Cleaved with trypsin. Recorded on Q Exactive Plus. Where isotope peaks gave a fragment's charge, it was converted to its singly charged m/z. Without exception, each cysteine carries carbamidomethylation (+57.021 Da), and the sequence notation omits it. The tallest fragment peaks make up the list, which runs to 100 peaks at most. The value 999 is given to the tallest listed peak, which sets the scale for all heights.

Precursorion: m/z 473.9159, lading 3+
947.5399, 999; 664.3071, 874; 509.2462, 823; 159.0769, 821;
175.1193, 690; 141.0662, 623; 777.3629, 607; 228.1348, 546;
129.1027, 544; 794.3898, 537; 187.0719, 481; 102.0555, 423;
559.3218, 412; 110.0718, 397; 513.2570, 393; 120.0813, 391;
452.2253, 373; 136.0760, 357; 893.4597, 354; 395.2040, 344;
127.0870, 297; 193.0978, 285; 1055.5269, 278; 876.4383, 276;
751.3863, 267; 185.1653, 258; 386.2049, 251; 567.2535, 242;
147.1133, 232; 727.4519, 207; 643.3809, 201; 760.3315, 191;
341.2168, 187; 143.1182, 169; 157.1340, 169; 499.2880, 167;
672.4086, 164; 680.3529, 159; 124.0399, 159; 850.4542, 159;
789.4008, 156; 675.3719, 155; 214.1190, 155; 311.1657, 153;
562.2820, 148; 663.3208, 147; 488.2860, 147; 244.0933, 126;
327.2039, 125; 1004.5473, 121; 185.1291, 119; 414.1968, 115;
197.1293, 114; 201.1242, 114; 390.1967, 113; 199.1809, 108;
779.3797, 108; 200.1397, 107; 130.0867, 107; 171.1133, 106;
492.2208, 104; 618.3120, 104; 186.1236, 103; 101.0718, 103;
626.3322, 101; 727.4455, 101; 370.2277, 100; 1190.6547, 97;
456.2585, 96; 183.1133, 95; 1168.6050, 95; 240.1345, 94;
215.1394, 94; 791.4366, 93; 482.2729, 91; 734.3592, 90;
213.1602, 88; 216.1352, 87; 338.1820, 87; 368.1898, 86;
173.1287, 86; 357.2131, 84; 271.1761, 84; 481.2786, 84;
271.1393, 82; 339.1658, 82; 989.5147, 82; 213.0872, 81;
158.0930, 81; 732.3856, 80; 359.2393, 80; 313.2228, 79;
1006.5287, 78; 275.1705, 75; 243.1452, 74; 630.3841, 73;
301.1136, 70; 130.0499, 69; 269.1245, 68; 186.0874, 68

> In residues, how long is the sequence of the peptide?
The peptide is 13 residues long.

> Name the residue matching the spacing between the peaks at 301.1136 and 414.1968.
The gap equals 113.0832 and corresponds to leucine or isoleucine (L/I), which has a residue mass of 113.0841.

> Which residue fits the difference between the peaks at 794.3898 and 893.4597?
The gap is 99.0699, which matches valine (V), residue mass 99.0684.

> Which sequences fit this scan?
1. GEGGILVNK[+43.0058]NGYR, 0.90

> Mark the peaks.
102.0555 imm E
136.0760 imm Y
158.0930 y(1)-NH3
159.0769 a(2)
175.1193 y(1)
187.0719 b(2)
228.1348 internal GGI
244.0933 b(3)
301.1136 b(4)
327.2039 internal LVN
338.1820 y(2)
341.2168 internal GGIL
386.2049 a(5)
395.2040 y(3)
414.1968 b(5)
492.2208 y(4)-NH3
509.2462 y(4)
663.3208 y(5)-NH3
680.3529 y(5)
777.3629 y(6)-NH3
794.3898 y(6)
876.4383 y(7)-NH3
893.4597 y(7)
989.5147 y(8)-NH3

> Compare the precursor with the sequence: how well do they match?
Calc. m/z 473.9162, error -0.5 ppm.

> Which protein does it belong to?
Fumarate reductase flavoprotein subunit (WP5S18C02_04350, A0A6S5K588), residues 250 to 262 (shared; other genes: 6).

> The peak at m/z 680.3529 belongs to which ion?
m/z 680.3529 is labelled y(5), which refers to the last 5 residues (KNGYR), charge 1+.